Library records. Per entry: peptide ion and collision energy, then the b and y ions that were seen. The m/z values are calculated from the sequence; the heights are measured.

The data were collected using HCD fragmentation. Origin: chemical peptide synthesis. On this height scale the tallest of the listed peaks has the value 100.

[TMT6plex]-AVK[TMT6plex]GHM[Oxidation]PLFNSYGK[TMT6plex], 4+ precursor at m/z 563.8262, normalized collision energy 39
298.684  1.0 (y3++)
301.207  2.0 (b1)
317.876  37.0 (b5+++)
366.888  68.0 (b6+++)
376.276  11.0 (y1)
379.270  3.0 (b3++)
399.239  5.0 (b7+++)
400.276  2.0 (b2)
407.781  31.0 (b4++)
433.297  63.0 (y2)
436.934  6.0 (b8+++)
476.311  100.0 (b5++)
485.956  1.0 (b9+++)
523.971  1.0 (b10+++)
549.828  43.0 (b6++)
596.361  19.0 (y3)
598.355  2.0 (b7++)
654.897  3.0 (b8++)
683.393  15.0 (y4)
797.435  12.0 (y5)
944.504  8.0 (y6)

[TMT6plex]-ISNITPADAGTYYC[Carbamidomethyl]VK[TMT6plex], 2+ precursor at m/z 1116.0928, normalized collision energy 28
343.254  32.0 (b1)
376.276  32.0 (y1)
430.286  10.0 (b2)
475.344  8.0 (y2)
544.329  21.0 (b3)
635.375  19.0 (y3)
657.413  46.0 (b4)
737.366  6.0 (y11++)
758.461  100.0 (b5)
798.438  14.0 (y4)
926.551  6.0 (b7)
961.501  12.0 (y5)
1041.578  57.0 (b8)
1112.615  10.0 (b9)
1119.571  15.0 (y7)
1169.636  5.0 (b10)
1190.608  57.0 (y8)
1305.635  5.0 (y9)
1433.747  8.0 (b12)
1473.724  67.0 (y11)
1574.772  23.0 (y12)
1888.931  6.0 (y15)

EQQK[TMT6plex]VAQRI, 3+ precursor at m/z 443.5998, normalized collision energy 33
132.102  2.0 (y1)
244.153  1.0 (y4++)
258.108  9.0 (b2)
288.203  6.0 (y2)
372.216  2.0 (b4++)
416.262  34.0 (y3)
472.316  71.0 (y6++)
487.299  100.0 (y4)
536.345  88.0 (y7++)
586.367  60.0 (y5)
600.375  3.0 (y8++)

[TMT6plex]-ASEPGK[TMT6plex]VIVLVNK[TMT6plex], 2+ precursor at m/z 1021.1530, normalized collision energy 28
301.207  11.0 (b1)
376.276  27.0 (y1)
388.239  11.0 (b2)
490.319  34.0 (y2)
514.811  3.0 (b6++)
517.282  47.0 (b3)
564.345  7.0 (b7++)
589.387  22.0 (y3)
614.335  4.0 (b4)
620.887  13.0 (b8++)
670.421  20.0 (b9++)
671.356  2.0 (b5)
685.979  3.0 (y8++)
702.471  24.0 (y4)
726.963  26.0 (b10++)
763.016  100.0 (y10++)
776.497  12.0 (b11++)
801.540  21.0 (y5)
827.537  8.0 (y11++)
833.519  8.0 (b12++)
871.053  23.0 (y12++)
914.624  19.0 (y6)
1013.692  15.0 (y7)
1028.614  24.0 (b6)
1127.682  22.0 (b7)
1240.767  25.0 (b8)
1339.835  27.0 (b9)
1427.971  3.0 (y9)
1452.919  21.0 (b10)
1525.024  32.0 (y10)
1551.987  17.0 (b11)
1654.067  3.0 (y11)
1666.030  9.0 (b12)
1741.099  5.0 (y12)